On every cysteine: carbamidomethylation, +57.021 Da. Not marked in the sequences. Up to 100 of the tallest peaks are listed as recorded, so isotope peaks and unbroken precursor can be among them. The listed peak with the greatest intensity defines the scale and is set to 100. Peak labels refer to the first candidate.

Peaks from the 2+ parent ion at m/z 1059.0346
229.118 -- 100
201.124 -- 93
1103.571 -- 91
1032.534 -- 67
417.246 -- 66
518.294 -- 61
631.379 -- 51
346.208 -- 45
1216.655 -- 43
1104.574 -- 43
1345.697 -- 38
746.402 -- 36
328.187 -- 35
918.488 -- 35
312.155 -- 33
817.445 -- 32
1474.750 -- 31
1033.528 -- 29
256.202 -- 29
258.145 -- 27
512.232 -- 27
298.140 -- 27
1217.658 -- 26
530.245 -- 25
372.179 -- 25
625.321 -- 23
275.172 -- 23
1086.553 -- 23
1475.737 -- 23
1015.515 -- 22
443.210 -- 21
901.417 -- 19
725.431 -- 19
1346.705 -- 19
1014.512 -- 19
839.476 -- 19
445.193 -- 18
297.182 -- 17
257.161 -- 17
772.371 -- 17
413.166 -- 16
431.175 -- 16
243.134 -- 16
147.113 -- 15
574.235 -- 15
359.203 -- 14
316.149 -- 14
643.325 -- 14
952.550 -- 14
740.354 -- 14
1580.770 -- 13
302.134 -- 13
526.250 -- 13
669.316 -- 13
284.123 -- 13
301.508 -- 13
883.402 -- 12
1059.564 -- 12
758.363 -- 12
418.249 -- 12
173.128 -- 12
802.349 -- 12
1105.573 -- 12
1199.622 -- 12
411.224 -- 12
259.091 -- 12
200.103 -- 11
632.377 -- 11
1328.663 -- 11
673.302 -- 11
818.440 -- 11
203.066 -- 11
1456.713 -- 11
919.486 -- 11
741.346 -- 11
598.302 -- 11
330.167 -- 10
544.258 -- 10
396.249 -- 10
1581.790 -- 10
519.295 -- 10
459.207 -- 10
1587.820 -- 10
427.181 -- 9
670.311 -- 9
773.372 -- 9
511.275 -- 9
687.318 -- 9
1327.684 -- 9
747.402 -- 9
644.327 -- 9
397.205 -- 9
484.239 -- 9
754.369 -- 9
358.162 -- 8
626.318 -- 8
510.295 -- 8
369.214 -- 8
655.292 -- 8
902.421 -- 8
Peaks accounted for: 147.113 is y1 +K; 275.172 is y2 +Q; 346.208 is y3 +A; 417.246 is y4 +A; 518.294 is y5 +T; 631.379 is y6 +L; 746.402 is y7 +D; 817.445 is y8 +A; 918.488 is y9 +T; 1032.534 is y10 +N; 1103.571 is y11 +A; 1216.655 is y12 +L; 1345.697 is y13 +E; 1474.750 is y14 +E; 1587.820 is y15 +L; 229.118 is b2 +DL; 328.187 is b3 +V; 443.210 is b4 +D; 530.245 is b5 +S; 643.325 is b6 +L; 772.371 is b7 +E; 901.417 is b8 +E; 1014.512 is b9 +L; 257.161 is y2-H2O; 258.145 is y2-NH3; 1015.515 is y10-NH3; 1086.553 is y11-NH3; 1199.622 is y12-NH3; 1327.684 is y13-H2O; 1328.663 is y13-NH3; 1456.713 is y14-H2O; 512.232 is b5-H2O; 625.321 is b6-H2O; 754.369 is b7-H2O; 883.402 is b8-H2O; 201.124 is a2; 200.103 is int(AQ); 203.066 is int(DS); 243.134 is int(LE); 259.091 is int(EE); 284.123 is int(VDS-H2O); 298.140 is int(DSL-H2O); 302.134 is int(VDS); 312.155 is int(SLE-H2O); 316.149 is int(DSL); 330.167 is int(SLE); 372.179 is int(LEE); 445.193 is int(DSLE); 459.207 is int(SLEE); 418.249 is y4 isotope; 519.295 is y5 isotope; 626.318 is b6-H2O isotope; 632.377 is y6 isotope; 644.327 is b6 isotope; 747.402 is y7 isotope; 773.372 is b7 isotope; 902.421 is b8 isotope; 919.486 is y9 isotope; 1104.574 is y11 isotope; 1105.573 is y11 2nd isotope; 1217.658 is y12 isotope; 1346.705 is y13 isotope
Sequence: DLVDSLEELANTADLTAAQK (prob. 0.99)
Modified residues: none; Formula: C89H149N23O36; Calculated monoisotopic mass: 2116.0536 Da; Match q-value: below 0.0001; Neutral mass: 2116.055 Da

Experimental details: Species sampled: Streptomyces peucetius subsp. caesius. Proteins were proteolysed with trypsin. The instrument was Q Exactive HF, and the fragmentation method was HCD.